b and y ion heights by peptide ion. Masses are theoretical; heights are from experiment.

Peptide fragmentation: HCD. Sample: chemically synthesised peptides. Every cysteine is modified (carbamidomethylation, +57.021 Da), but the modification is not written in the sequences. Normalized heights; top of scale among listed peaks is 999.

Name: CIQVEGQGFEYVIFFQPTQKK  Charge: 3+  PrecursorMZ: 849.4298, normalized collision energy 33
147.113 141 [y1]
274.122 533 [b2]
275.208 71 [y2]
402.181 637 [b3]
403.266 66 [y3]
504.314 77 [y4]
512.285 71 [y8^2+]
601.367 999 [y5]
729.425 66 [y6]
872.393 136 [b8]
876.494 297 [y7]
1023.562 634 [y8]
1136.646 481 [y9]
1148.504 122 [b10]
1235.715 265 [y10]
1398.778 154 [y11]
1527.821 108 [y12]
1731.911 83 [y14]

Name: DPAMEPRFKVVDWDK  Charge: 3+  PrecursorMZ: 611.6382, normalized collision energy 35
147.113 567 [y1]
213.087 559 [b2]
262.140 369 [y2]
284.124 604 [b3]
415.165 82 [b4]
445.243 25 [y7^2+]
448.219 499 [y3]
563.246 242 [y4]
586.300 54 [b10^2+]
635.834 72 [b11^2+]
645.354 936 [y10^2+]
662.314 164 [y5]
693.348 20 [b12^2+]
709.875 240 [y11^2+]
761.383 109 [y6]
775.395 763 [y12^2+]
786.387 47 [b13^2+]
810.914 999 [y13^2+]
859.440 120 [y14^2+]
889.478 40 [y7]
1036.546 27 [y8]

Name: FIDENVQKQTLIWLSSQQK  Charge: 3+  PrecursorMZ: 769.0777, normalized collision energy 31
147.113 253 [y1]
261.160 268 [b2]
275.171 78 [y2]
376.187 101 [b3]
403.230 145 [y3]
438.732 76 [y7^2+]
490.262 241 [y4]
551.780 61 [b9^2+]
577.294 814 [y5]
602.304 296 [b10^2+]
619.272 55 [b5]
658.846 96 [b11^2+]
690.378 679 [y6]
715.388 57 [b12^2+]
718.341 106 [b6]
876.457 999 [y7]
974.494 85 [b8]
989.541 410 [y8]
1023.037 243 [y17^2+]
1102.625 135 [y9]
1316.684 139 [b11]

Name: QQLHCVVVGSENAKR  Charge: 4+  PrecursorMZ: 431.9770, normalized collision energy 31
175.119 200 [y1]
187.629 16 [y3^2+]
244.651 74 [y4^2+]
254.137 16 [b4^2+]
257.124 22 [b2]
287.491 12 [y8^3+]
303.214 101 [y2]
309.172 52 [y5^2+]
334.153 50 [b5^2+]
352.688 215 [y6^2+]
374.251 200 [y3]
381.199 999 [y7^2+]
383.687 35 [b6^2+]
406.880 15 [y11^3+]
430.733 770 [y8^2+]
433.221 22 [b7^2+]
452.566 74 [y12^3+]
480.267 195 [y9^2+]
488.294 357 [y4]
507.267 55 [b4]
511.266 14 [b9^2+]
529.801 35 [y10^2+]
554.782 16 [b10^2+]
609.817 46 [y11^2+]
617.337 178 [y5]
667.298 29 [b5]
678.346 15 [y12^2+]
704.369 196 [y6]
761.390 848 [y7]
766.366 30 [b6]
860.458 201 [y8]
865.435 18 [b7]
959.527 47 [y9]

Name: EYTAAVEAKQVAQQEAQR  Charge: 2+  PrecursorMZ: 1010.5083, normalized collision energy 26
175.119 127 [y1]
293.113 89 [b2]
374.215 114 [y3]
394.161 91 [b3]
503.257 291 [y4]
536.235 371 [b5]
631.316 344 [y5]
631.325 344 [b12^2+]
635.304 400 [b6]
693.360 97 [y12^2+]
742.894 156 [y13^2+]
759.374 369 [y6]
759.383 369 [b14^2+]
764.346 138 [b7]
813.932 98 [y15^2+]
830.411 719 [y7]
835.383 327 [b8]
929.480 596 [y8]
1057.538 999 [y9]
1091.537 116 [b10]
1185.633 423 [y10]
1190.605 167 [b11]
1256.671 497 [y11]
1385.713 432 [y12]